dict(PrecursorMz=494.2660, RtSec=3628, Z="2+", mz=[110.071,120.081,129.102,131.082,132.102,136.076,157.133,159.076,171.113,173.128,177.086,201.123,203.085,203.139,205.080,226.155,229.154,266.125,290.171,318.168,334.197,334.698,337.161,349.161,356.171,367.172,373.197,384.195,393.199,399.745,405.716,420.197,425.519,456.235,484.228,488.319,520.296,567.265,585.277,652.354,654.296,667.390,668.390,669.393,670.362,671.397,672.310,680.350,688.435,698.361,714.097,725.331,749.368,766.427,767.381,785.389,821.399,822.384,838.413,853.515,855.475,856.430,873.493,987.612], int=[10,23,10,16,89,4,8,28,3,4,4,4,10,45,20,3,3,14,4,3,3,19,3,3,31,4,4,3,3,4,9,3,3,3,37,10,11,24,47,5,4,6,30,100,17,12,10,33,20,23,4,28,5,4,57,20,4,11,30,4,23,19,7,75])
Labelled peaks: y1 +L 132.102, y2 +A 203.139, y3 +S 290.171, b3 +FAH 356.171, b4 +Q 484.228, b5 +T 585.277, b6 +I 698.361, b7 +S 785.389, b7²⁺ 393.199, b8 +A 856.430, b5-H2O 567.265, b6-H2O 680.350, b7-H2O 767.381, b7-H2O²⁺ 384.195, b8-H2O 838.413, a4 456.235, a6 670.362, int SA-CO 131.082, int SA 159.076, int IS-CO 173.128, int IS 201.123, int HQ 266.125, int AHQ 337.161, int HQT-H2O 349.161, int HQT 367.172, immonium H 110.071, immonium F 120.081
Peptide: FAHQTISAL
Assignment confidence: 99%
Modified residues: none
Elemental formula: C45H70N12O13
Monoisotopic mass: 986.5185 Da
Mass error: -1.1 ppm
Intensity explained: 55%
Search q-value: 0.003
Species: Homo sapiens
Stretches of unproven order: F1-H3

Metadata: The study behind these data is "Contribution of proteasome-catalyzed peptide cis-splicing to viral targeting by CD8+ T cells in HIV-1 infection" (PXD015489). Sample: Homo sapiens. Sample conditions: strain: CD4.221 HLA-C*03:03 transfectant; material: B cell line cells; treatment: HIV-1 NL4-3 infection; extract: HLA class I-bound peptides (W6/32 immunoprecipitation). Measurement was carried out with no protease digestion. Measured on Orbitrap Fusion Lumos.